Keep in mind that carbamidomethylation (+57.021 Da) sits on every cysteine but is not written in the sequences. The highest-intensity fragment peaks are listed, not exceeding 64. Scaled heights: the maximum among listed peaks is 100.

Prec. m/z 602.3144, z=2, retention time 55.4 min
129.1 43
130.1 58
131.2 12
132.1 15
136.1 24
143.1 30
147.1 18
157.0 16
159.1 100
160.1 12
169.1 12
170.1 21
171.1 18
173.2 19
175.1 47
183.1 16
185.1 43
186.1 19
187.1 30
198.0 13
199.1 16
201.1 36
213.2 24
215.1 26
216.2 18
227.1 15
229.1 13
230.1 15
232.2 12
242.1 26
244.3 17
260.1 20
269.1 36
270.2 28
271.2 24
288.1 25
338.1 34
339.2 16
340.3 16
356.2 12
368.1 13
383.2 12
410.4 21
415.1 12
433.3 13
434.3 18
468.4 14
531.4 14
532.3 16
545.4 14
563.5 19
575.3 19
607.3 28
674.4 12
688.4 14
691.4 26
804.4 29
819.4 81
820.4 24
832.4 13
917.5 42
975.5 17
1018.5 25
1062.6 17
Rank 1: EVASELAESLR
Probability correct: 90%
Modified residues: none
Calculated monoisotopic mass: 1202.6143 Da
Mass error: -0.0 ppm
Precursor neutral mass: 1202.614 Da
Peak identities:
157.0	y1-H2O
175.1	y1
201.1	a2
229.1	b2
288.1	y2
575.3	y5
688.4	y6
975.5	y9

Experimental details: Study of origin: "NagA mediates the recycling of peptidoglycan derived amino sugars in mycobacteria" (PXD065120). The sample material stems from Mycolicibacterium smegmatis. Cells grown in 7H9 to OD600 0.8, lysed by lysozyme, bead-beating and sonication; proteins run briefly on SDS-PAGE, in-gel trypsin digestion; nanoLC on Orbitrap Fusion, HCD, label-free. The sample: material: whole cells; medium: Middlebrook 7H9; time: mid-exponential phase (OD600 0.8); genotype: nagA deletion mutant. Proteolysis was carried out with trypsin. The mass spectrometer used for acquisition was Orbitrap Fusion. The fragment scans are low resolution (about ±0.5 m/z).